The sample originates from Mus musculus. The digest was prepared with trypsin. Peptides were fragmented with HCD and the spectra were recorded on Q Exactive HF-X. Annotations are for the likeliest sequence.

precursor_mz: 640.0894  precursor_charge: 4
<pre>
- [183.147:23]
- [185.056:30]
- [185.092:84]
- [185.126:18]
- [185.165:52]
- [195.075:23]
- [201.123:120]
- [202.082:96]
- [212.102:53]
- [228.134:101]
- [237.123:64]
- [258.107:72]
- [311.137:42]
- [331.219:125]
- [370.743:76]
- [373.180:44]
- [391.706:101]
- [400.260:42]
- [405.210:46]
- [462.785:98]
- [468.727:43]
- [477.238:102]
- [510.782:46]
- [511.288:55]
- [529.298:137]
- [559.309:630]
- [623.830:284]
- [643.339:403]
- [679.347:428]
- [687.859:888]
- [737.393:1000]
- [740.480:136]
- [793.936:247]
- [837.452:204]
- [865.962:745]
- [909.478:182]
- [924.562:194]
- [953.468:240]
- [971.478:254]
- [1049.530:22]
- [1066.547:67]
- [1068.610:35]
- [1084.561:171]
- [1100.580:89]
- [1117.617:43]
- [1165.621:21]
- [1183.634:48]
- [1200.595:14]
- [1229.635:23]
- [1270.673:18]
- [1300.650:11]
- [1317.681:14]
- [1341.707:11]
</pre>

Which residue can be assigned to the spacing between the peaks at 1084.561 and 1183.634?
The step is 99.073; valine (V) has residue mass 99.068 and matches it.

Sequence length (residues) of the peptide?
It contains 23 residues.

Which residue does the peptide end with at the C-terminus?
Arginine (R)

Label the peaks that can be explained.
y2 +RR (331.219); y8 2+ (510.782); y9 +P (1117.617); y9 2+ (559.309); y10 2+ +E (623.830); y11 2+ +Q (687.859); y12 2+ +V (737.393); y13 2+ +L (793.936); y14 2+ +S (837.452); y15 2+ +G (865.962); y16 2+ +S (909.478); b5 (529.298); b6 +N (643.339); b10 (971.478); b11 +L (1084.561); b12 +V (1183.634); y9-NH3 (1100.580); y10-NH3 (1229.635); y11-NH3 2+ (679.347); b5-H2O (511.288); b8-H2O 2+ (405.210); b10-H2O (953.468); b10-H2O 2+ (477.238); b11-H2O (1066.547); b12-H2O (1165.621); int(PS) (185.092); int(SL) (201.123); int(NP) (212.102); int(VQ) (228.134); int(QE) (258.107)

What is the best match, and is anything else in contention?
KSLAENPSGSLVQEPFQLATERR
Confidence: near certain, 99%
Probably mixed in: NSSPSISPNTSFASDGSPSPLGGIKR, charge 4, m/z 640.82; its peaks: b2 (202.082); y7 (740.480); y9 (924.562); y11 (1068.610); y13 (1270.673); y14 (1341.707)